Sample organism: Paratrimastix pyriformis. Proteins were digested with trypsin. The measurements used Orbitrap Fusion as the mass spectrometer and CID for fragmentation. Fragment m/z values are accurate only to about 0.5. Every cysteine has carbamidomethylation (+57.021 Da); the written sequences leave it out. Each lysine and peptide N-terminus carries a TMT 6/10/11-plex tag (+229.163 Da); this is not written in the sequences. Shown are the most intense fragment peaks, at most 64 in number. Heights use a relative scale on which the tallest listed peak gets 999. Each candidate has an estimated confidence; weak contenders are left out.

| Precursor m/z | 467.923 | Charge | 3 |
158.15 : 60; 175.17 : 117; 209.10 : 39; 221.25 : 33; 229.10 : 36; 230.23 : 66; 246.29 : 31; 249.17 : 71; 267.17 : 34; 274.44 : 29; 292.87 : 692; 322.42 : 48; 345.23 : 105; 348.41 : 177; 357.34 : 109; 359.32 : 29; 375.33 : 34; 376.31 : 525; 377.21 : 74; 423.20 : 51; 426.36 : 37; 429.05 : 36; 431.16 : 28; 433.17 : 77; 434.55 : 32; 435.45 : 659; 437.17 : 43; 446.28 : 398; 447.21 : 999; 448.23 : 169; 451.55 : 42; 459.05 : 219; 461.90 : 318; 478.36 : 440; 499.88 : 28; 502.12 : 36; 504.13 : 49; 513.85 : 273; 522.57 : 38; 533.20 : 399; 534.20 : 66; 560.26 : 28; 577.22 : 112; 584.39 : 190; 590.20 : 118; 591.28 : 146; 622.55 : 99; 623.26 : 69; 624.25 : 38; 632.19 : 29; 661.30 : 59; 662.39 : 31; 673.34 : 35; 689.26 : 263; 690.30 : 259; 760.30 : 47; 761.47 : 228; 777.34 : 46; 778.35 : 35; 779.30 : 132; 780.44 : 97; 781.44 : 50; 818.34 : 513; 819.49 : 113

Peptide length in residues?
9 residues in total.

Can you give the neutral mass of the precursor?
Result 1400.747 Da; calc: (m/z − 1.00728) × 3.

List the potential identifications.
GMDGVEHAK
Estimated probability: 0.99

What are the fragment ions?
- 447.21: y_2
- 292.87: y_3++
- 435.45: y_6++
- 376.31: y_1
- 818.34: b_6
- 478.36: b_7++
- 533.20: b_3
- 461.90: p-H2O+++
- 513.85: b_8++
- 689.26: b_5
- 584.39: y_3
- 348.41: y_4-H2O++
- 448.23: y_2 iso1
- 590.20: b_4
- 819.49: b_6 iso1
- 357.34: y_4++
- 345.23: b_5++
- 377.21: y_1 iso1
- 534.20: b_3 iso1

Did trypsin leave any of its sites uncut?
Count: 0.